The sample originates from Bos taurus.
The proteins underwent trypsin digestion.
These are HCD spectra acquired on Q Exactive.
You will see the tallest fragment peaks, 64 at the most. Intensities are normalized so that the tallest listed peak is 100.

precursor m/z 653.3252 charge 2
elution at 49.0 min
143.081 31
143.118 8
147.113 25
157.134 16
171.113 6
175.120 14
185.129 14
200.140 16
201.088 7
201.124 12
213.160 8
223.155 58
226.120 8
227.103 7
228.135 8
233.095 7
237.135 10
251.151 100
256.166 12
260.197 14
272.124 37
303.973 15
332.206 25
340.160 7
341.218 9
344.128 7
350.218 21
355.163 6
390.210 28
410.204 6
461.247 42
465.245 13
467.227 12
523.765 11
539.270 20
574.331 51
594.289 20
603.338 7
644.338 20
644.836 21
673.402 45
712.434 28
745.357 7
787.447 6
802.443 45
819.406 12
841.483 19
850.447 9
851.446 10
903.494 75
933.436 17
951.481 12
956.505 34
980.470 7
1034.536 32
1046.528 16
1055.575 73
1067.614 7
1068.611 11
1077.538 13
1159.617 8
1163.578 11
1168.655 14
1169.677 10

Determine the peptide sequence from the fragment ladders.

Precursor m/z 653.3252, charge 2+, neutral mass 1304.636 Da.

y ladder, starting at 19.018 for water plus a proton, read from the C-terminus:
y1 175.120: +156.102 = R
y3 390.210: +215.090 = a gap consistent with N + T, or Q + S
y4 461.247: +71.037 = A
y5 574.331: +113.084 = L/I
y6 673.402: +99.071 = V
y7 802.443: +129.041 = E
y8 903.494: +101.051 = T
y9 1034.536: +131.042 = M
y10 1163.578: +129.042 = E
Mass difference, last y ion to MH+: 142.07 = a mass that would fit A + A

b-ion series, N-terminus onward, starting at 1.007 (a proton):
b2 143.081: +142.074 = a mass that would fit A + A
b3 272.124: +129.043 = E

Together the steps give <142.074>EMTEVLA<215.090>R, with each open stretch written as its mass. Read L as L or I.

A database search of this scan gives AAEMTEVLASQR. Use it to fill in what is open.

142.074 = AA (calculated 142.074)
215.090 = SQ (calculated 215.091)
The whole peptide comes to 1304.639 Da, against 1304.636 measured.

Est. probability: 0.99
Identified fragments: b2 143.08; y1 175.12; b3 272.12; y3 390.21; y4 461.25; y5 574.33; y6 673.40; y7 802.44; y8 903.49; y9 1034.54; y10 1163.58
Looks chimeric with: HLVDEPQNLIK [z=2] - y1 147.11; b2 251.15; y2 260.20; b3 350.22; b4 465.25; b5 594.29; y6 712.43; b7 819.41; y7 841.48; y8 956.51; b9 1046.53; y9 1055.58; b10 1159.62; y10 1168.66